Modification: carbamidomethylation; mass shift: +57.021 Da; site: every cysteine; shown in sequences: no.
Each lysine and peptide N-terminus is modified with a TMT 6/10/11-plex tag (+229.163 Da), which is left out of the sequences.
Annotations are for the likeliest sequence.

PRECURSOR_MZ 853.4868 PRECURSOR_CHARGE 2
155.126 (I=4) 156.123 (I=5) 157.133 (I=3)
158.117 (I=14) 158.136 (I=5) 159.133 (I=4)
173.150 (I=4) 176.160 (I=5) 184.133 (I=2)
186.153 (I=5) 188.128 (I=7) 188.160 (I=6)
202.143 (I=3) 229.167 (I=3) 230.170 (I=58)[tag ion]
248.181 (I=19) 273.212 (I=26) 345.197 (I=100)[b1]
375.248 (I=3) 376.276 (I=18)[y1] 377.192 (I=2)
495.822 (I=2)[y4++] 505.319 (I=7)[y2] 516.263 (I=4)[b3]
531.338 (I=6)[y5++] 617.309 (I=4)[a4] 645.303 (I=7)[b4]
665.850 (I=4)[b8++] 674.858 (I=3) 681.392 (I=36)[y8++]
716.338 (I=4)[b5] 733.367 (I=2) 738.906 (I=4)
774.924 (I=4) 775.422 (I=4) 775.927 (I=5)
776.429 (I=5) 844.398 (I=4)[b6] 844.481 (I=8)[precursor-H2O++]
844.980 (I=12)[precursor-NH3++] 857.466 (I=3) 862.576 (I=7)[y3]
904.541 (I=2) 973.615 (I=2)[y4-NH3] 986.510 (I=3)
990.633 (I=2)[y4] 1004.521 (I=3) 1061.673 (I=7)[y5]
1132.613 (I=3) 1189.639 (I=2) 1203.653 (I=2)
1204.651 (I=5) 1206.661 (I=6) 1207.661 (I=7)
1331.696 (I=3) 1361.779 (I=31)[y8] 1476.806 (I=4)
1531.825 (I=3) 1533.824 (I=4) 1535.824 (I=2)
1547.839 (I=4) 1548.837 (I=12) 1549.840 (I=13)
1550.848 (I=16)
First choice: N(deam)GNEAQKEK
Confidence in the match: confident, 99%
Modifications: deamidation on N1; Chemical formula: C64[13C]12H127N16[15N]3O24; Calculated monoisotopic mass: 1704.9615 Da; Error: -1.4 ppm; Matched intensity: 57%; Cleavages seen: 7 of 8; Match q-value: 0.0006; Measured neutral mass: 1704.959 Da

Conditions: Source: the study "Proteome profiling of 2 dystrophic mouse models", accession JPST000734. This sample is of Mus musculus origin. Sample details: strain: C57BL/6 background; material: tibialis anterior muscle; health: mixed: healthy and Duchenne muscular dystrophy models; multiplexed genotypes: wild type, mdx, mdx52 (3 mice each); fraction: IEF fraction 56. Cleaved with trypsin. Data were collected with HCD fragmentation on Q Exactive.